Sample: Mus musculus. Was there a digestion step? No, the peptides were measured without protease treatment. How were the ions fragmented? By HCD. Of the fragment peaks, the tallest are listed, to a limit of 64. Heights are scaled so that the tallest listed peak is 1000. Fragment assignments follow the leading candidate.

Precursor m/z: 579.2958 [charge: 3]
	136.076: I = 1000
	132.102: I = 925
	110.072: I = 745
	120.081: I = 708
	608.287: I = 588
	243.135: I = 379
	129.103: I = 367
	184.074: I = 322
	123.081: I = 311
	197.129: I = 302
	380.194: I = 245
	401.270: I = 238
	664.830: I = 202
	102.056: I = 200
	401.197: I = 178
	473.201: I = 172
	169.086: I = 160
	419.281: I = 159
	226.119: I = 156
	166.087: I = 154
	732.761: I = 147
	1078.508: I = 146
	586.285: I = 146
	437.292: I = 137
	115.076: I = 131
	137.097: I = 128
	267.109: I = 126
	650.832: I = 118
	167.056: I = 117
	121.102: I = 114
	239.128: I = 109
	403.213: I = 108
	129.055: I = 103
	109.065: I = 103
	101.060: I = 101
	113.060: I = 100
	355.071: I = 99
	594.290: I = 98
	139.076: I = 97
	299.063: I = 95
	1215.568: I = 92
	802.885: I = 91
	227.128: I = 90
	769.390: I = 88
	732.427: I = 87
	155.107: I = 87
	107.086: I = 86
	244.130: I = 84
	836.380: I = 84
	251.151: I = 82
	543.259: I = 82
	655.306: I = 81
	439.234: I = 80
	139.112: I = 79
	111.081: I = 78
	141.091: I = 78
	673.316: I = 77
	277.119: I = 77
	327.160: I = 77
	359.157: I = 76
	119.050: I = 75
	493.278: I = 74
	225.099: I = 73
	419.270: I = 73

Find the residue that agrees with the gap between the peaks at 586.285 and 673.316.
Here the gap is 87.031, a match for serine (S) with its residue mass of 87.032.

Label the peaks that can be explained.
136.076 immonium Y, 132.102 y1, 110.072 immonium H, 120.081 immonium F, 608.287 b10(2+), 243.135 y2-H2O, 380.194 IEH internal, 664.830 b11(2+), 102.056 immonium E, 473.201 b4, 226.119 b2-H2O, 1078.508 b9, 586.285 b5, 267.109 EH internal, 1215.568 b10, 802.885 b13(2+), 769.390 y6-H2O, 244.130 b2, 836.380 b7, 251.151 HI internal, 543.259 YIEH internal, 655.306 b6-H2O, 673.316 b6, 277.119 FE internal, 359.157 b3, 493.278 IEHI internal

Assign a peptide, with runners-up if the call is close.
* DKDNLSYIEHIFEI [99%]

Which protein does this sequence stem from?
Astrocytic phosphoprotein PEA-15 (Pea15, Q62048), residues 56 to 69 (other genes whose proteins hold it: 1).

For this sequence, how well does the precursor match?
Since the calculated m/z is 579.2894, the error works out to +11.0 ppm.